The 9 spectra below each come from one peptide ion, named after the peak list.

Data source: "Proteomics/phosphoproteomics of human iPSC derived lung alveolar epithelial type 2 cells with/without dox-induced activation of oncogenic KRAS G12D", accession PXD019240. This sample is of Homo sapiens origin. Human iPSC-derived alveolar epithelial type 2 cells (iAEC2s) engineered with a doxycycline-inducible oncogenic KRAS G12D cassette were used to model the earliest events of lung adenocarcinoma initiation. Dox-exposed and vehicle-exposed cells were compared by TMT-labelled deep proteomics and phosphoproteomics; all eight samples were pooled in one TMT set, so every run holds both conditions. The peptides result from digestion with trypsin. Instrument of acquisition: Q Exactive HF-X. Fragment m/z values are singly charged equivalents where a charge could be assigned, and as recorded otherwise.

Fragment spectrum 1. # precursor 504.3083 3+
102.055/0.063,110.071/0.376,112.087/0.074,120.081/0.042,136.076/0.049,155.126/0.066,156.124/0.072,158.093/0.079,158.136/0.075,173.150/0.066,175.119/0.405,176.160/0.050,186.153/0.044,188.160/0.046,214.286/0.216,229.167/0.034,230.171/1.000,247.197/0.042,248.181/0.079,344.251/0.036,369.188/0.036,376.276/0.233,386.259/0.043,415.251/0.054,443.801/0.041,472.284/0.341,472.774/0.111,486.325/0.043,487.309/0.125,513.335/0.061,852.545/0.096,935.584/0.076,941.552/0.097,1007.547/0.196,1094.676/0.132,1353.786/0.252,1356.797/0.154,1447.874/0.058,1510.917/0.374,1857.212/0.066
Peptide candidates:
* [+229.1629]-QK[+229.1629]HLEIER | 0.90
Molecular formula: C61[13C]8H117N17[15N]2O18; Precursor error: -0.2 ppm; Neutral mass: 1509.903 Da
Fragment assignments:
ion	m/z
cleaved tag	230.171
y(1)+	175.119
immonium H	110.071
precursor+	1510.917
b(5)+	1094.676
b(3)+	852.545
y(1)-NH3+	158.093
immonium R-NH3	112.087
immonium E	102.055

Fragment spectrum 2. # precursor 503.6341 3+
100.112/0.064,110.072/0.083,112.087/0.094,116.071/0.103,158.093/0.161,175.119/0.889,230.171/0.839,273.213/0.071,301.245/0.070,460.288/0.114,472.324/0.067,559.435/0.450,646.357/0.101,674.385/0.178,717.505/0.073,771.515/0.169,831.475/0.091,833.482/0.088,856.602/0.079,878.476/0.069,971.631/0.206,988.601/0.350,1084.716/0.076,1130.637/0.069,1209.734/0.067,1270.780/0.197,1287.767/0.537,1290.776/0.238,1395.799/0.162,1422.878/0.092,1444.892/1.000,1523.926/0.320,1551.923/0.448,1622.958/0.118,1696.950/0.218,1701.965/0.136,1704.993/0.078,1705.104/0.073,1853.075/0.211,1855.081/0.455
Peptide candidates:
* [+229.1629]-K[+229.1629]M[+15.9949]TLSLADR | 0.90
Molecular formula: C59[13C]8H119N15[15N]2O19S; Precursor error: +0.4 ppm; Neutral mass: 1507.880 Da
Fragment assignments:
ion	m/z
y(1)+	175.119
cleaved tag	230.171
a(1)+	559.435
b(5)-CH4SO+	971.631
b(8)-CH4SO+	1270.780
y(6)+	674.385
b(3)-CH4SO+	771.515
y(1)-NH3+	158.093
immonium R-NH3	112.087
b(6)-CH4SO+	1084.716

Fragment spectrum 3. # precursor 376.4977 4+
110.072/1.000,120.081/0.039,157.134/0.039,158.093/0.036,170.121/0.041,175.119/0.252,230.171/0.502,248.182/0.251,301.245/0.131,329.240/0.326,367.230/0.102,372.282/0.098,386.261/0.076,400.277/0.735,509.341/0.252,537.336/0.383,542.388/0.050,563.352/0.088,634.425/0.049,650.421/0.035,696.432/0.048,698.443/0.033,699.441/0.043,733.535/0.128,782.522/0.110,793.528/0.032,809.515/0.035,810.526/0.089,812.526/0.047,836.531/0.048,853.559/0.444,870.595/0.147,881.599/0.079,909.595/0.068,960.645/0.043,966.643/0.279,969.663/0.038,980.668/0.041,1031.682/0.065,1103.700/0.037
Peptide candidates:
* [+229.1629]-VAHLALK[+229.1629]HR | 0.99
Molecular formula: C63[13C]8H121N19[15N]2O14; Precursor error: +0.4 ppm; Neutral mass: 1501.962 Da
Fragment assignments:
ion	m/z
immonium H	110.072
b(2)+	400.277
cleaved tag	230.171
y(5)+	853.559
b(3)+	537.336
b(1)+	329.240
y(6)+	966.643
y(1)+	175.119
a(3)+	509.341
a(1)+	301.245
y(4)+	782.522
a(2)+	372.282
int ALK[+229.1629]	542.388
y(5)-NH3+	836.531
y(7)+	1103.700
y(1)-NH3+	158.093
b(4)+	650.421

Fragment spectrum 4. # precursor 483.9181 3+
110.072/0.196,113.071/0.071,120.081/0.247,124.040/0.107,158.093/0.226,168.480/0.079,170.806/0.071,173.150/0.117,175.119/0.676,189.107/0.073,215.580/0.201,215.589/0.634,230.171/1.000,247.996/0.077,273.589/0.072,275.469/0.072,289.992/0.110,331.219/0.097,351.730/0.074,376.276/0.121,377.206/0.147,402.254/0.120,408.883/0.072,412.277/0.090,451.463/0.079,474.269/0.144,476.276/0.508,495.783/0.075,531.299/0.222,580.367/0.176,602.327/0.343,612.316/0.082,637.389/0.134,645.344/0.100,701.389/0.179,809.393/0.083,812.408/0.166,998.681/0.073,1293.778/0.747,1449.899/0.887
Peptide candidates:
* [+229.1629]-M[+15.9949]VPAGM[+15.9949]GAGLER | 0.99
Molecular formula: C57[13C]4H105N16[15N]O19S2; Precursor error: +0.4 ppm; Neutral mass: 1448.732 Da
Fragment assignments:
ion	m/z
cleaved tag	230.171
y(1)+	175.119
b(2)+	476.276
y(6)+	602.327
y(1)-NH3+	158.093
b(5)+	701.389
b(4)-CH4SO+	580.367
b(1)+	377.206
y(4)+	474.269
b(5)-CH4SO+	637.389
b(2)-CH4SO+	412.277

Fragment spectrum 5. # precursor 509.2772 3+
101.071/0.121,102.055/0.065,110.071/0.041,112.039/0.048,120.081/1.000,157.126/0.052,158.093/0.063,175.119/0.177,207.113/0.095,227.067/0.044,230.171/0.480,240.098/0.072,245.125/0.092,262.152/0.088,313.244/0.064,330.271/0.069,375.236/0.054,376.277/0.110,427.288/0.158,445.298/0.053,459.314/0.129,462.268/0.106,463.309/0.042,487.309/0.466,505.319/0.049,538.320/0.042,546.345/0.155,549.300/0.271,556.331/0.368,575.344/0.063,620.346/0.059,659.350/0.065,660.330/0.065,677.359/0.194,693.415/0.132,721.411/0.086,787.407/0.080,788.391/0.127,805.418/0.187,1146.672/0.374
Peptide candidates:
* [+42.0106]-SK[+229.1629]SFQQSSLSR | 0.99
Molecular formula: C62[13C]4H109N18[15N]O22; Precursor error: -0.1 ppm; Neutral mass: 1524.810 Da
Fragment assignments:
ion	m/z
immonium F	120.081
cleaved tag	230.171
b(2)+	487.309
b(3)-H2O+	556.331
y(5)+	549.300
y(6)+	677.359
y(7)+	805.418
y(1)+	175.119
int K[+229.1629]S-H2O	427.288
a(3)+	546.345
a(4)+	693.415
a(2)+	459.314
y(7)-NH3+	788.391
immonium Q	101.071
y(4)+	462.268
y(2)-NH3+	245.125
y(2)+	262.152
b(4)+	721.411
y(7)-H2O+	787.407
y(6)-H2O+	659.350
y(6)-NH3+	660.330
a(1)+	102.055
y(1)-NH3+	158.093
y(3)+	375.236
int K[+229.1629]S	445.298

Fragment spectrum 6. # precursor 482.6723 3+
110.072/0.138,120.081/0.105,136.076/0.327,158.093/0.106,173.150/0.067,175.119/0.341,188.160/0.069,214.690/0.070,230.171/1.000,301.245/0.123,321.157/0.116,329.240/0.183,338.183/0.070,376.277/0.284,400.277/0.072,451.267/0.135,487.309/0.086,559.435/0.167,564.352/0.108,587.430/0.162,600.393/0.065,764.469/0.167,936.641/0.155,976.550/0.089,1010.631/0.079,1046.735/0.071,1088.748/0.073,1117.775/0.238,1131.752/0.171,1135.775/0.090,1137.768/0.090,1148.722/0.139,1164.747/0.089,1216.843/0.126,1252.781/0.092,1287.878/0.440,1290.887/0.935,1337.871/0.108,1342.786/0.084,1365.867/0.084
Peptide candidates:
* [+229.1629]-VASLLK[+229.1629]K[+229.1629] | 0.99
Molecular formula: C59[13C]12H127N12[15N]3O15; Precursor error: +0.1 ppm; Neutral mass: 1444.995 Da
Fragment assignments:
ion	m/z
cleaved tag	230.171
y(1)+	376.277
y(6)+	1117.775
b(1)+	329.240
a(1)+	301.245
b(3)+	487.309
b(2)+	400.277
y(5)+	1046.735
b(4)+	600.393

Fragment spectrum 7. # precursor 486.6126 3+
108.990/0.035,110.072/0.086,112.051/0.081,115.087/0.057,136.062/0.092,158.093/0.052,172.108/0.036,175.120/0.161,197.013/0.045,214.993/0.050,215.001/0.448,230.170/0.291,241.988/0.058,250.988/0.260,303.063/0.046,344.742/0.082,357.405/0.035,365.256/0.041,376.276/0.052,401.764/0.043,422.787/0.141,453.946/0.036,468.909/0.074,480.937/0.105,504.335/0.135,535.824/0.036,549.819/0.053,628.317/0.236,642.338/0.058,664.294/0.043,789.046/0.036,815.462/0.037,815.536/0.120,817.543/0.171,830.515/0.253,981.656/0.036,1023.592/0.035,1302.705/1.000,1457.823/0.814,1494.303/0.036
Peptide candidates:
* [+229.1629]-EK[+229.1629]NPGNQGR | 0.90
Molecular formula: C55[13C]8H106N18[15N]2O19; Precursor error: +0.5 ppm; Neutral mass: 1456.816 Da
Fragment assignments:
ion	m/z
precursor+	1457.823
cleaved tag	230.170
b(3)+	830.515
y(6)+	628.317
y(1)+	175.120
precursor-NH3+++	480.937
b(6)++	549.819
y(1)-NH3+	158.093

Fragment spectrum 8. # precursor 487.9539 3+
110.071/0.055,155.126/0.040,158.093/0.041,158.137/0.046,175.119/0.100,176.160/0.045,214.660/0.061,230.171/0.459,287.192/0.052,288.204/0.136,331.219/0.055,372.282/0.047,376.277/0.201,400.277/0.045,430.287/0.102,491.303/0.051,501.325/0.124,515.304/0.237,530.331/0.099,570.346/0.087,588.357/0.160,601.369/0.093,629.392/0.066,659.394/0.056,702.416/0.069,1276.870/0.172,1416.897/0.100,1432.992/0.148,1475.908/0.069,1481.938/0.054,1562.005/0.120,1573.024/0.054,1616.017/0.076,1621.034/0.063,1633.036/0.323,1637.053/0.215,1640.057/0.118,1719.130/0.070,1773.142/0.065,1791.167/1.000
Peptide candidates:
* [+229.1629]-TVASATTAIEIR | 0.99
Molecular formula: C60[13C]4H113N16[15N]O21; Precursor error: -0.2 ppm; Neutral mass: 1460.840 Da
Fragment assignments:
ion	m/z
cleaved tag	230.171
b(4)+	588.357
y(2)+	288.204
b(3)+	501.325
b(2)+	430.287
y(1)+	175.119
y(4)+	530.331
y(5)+	601.369
b(4)-H2O+	570.346
y(6)+	702.416
b(5)+	659.394
b(1)+	331.219
y(1)-NH3+	158.093

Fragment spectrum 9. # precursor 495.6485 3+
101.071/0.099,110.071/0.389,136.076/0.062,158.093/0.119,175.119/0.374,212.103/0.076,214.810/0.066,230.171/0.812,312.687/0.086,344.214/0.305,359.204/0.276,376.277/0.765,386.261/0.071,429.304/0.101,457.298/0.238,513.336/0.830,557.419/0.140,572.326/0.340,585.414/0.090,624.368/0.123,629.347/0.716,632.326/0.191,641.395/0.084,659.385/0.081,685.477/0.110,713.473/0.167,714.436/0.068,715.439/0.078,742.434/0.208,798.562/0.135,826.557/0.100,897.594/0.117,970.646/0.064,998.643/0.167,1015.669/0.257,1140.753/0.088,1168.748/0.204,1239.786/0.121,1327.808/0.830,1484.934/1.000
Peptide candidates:
* [+229.1629]-APAK[+229.1629]ATNVVR | 0.90
Molecular formula: C60[13C]8H119N17[15N]2O17; Precursor error: -0.2 ppm; Neutral mass: 1483.924 Da
Fragment assignments:
ion	m/z
precursor+	1484.934
cleaved tag	230.171
y(1)+	175.119
b(6)+	998.643
a(4)+	798.562
y(1)-NH3+	158.093
b(5)+	897.594
b(4)+	826.557
y(6)+	659.385
a(6)+	970.646